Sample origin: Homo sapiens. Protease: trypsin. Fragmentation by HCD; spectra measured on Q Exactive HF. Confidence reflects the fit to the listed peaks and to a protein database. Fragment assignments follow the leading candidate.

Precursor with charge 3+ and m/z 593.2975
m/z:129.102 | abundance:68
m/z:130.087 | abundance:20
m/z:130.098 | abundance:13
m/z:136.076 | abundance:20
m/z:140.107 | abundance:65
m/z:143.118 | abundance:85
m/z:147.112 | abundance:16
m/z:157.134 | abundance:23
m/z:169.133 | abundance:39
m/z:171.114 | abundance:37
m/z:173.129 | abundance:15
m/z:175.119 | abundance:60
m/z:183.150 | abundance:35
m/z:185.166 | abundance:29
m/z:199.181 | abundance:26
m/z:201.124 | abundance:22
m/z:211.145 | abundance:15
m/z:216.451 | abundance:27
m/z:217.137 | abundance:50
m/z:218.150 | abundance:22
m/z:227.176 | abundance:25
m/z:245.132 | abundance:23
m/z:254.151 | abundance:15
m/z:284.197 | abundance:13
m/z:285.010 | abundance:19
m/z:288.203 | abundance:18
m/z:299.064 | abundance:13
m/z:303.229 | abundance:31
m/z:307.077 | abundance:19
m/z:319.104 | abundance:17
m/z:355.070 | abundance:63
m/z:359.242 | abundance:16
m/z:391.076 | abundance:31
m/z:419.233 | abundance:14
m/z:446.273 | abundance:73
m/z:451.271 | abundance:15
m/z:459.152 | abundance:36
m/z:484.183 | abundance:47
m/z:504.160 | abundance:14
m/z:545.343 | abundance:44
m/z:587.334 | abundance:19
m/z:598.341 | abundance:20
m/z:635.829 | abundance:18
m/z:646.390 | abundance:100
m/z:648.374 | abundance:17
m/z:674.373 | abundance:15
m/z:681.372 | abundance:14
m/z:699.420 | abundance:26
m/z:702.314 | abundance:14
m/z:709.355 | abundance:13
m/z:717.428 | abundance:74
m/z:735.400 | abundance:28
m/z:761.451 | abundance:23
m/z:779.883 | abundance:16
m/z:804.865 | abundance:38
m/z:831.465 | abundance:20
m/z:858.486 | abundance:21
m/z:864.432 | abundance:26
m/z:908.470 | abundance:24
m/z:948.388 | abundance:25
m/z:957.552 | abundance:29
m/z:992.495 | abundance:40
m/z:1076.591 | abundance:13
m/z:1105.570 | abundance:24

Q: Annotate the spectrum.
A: {"175.119": "y1 +R", "288.203": "y2 +L", "359.242": "y3 +A", "446.273": "y4 +S", "545.343": "y5 +V", "646.390": "y6 +T", "717.428": "y7 +A", "1076.591": "y10 +MDL", "245.132": "b2 +IM", "702.314": "b7", "948.388": "b9 +MD", "699.420": "y7-H2O", "635.829": "y12-H2O++", "217.137": "a2", "459.152": "int(PDMD)"}

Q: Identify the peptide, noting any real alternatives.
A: IMASSPDMDLATVSALR
Estimated confidence: confident
Alternative assignments: -

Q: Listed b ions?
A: b2, b7 and b9.